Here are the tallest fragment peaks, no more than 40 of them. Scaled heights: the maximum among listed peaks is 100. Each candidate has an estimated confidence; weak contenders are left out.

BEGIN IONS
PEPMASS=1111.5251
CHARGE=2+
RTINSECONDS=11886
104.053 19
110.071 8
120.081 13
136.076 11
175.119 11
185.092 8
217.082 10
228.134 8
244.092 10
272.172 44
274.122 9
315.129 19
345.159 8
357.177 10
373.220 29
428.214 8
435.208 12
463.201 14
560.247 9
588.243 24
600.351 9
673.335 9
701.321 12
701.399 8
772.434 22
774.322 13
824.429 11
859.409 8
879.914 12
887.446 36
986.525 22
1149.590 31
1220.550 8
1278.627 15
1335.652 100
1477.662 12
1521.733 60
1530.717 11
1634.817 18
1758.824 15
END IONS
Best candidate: IGGEAC(cam)LWGEYVDATNLTPR
Match probability: 90%
Modified residues: carbamidomethylation on C6 | Explained intensity: 71% | Protein: Beta-hexosaminidase subunit beta (HEXB, P07686) | Position in protein: 482-501 | Observed mass: 2221.036 Da
What each peak is: 175.119 is y1 +R; 272.172 is y2 +P; 373.220 is y3 +T; 600.351 is y5 +NL; 701.399 is y6 +T; 772.434 is y7 +A; 986.525 is y9 +VD; 1149.590 is y10 +Y; 1278.627 is y11 +E; 1335.652 is y12 +G; 1521.733 is y13 +W; 1634.817 is y14 +L; 228.134 is b3 +IGG; 357.177 is b4 +E; 428.214 is b5 +A; 588.243 is b6 +C(cam); 701.321 is b7 +L; 560.247 is a6; 673.335 is a7; 244.092 is internal GGE; 274.122 is internal C(cam)L; 315.129 is internal GGEA; 345.159 is internal AC(cam)L; 136.076 is immonium Y

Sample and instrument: Species: Homo sapiens. Sample conditions: material: prostate tissue (FFPE); method: Super-SILAC spike-in, Q Exactive; extract: whole cell protein extract, FASP, SAX fractionated. Fragmented using HCD.